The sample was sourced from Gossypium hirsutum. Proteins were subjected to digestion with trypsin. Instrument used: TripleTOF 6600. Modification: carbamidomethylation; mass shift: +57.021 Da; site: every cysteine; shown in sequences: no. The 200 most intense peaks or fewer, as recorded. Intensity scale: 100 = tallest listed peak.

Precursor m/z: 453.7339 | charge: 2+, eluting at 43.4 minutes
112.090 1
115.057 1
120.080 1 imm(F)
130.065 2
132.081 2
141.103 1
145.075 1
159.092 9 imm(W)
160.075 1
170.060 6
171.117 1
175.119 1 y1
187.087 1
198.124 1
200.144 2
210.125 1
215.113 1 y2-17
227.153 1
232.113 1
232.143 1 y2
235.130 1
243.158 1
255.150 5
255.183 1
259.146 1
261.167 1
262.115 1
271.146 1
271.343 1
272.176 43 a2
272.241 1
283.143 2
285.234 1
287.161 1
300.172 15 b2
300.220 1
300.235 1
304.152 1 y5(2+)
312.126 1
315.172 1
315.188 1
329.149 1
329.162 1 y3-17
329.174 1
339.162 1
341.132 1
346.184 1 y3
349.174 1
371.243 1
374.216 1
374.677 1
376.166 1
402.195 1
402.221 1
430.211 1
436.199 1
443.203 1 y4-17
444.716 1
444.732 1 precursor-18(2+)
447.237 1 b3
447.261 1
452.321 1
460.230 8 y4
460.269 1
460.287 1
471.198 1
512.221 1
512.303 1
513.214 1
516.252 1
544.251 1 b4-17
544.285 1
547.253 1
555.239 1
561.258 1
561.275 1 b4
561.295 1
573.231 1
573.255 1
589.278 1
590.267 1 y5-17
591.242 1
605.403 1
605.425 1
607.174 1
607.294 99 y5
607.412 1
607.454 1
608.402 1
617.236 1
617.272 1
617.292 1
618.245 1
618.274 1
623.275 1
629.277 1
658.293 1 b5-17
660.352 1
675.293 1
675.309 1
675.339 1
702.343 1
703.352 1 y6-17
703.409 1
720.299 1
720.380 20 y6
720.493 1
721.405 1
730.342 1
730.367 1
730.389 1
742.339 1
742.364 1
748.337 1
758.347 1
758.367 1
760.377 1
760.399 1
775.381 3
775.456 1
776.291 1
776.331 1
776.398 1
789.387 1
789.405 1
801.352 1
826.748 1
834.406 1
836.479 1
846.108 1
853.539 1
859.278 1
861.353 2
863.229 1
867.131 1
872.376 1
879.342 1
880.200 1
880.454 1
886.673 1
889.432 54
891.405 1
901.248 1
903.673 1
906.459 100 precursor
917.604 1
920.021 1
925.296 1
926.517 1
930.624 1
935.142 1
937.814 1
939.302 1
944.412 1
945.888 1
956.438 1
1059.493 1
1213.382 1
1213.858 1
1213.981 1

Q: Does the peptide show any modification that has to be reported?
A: None to report.

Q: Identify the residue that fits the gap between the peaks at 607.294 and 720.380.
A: Gap of 113.086 observed, consistent with residue mass 113.084 for leucine or isoleucine (L/I).

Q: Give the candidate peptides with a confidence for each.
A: WIFNNGR
P(correct): 98%
Runners-up: none found

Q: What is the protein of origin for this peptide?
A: Legumin B (LEGB, P09800), residues 168 to 174; number of other genes with the same peptide: 1.

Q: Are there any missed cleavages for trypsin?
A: Missed cleavages: none.

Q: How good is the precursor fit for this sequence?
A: Referenced to the computed m/z of 453.7327, the error is +2.7 ppm.

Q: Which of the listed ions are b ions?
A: b2, b3 and b4.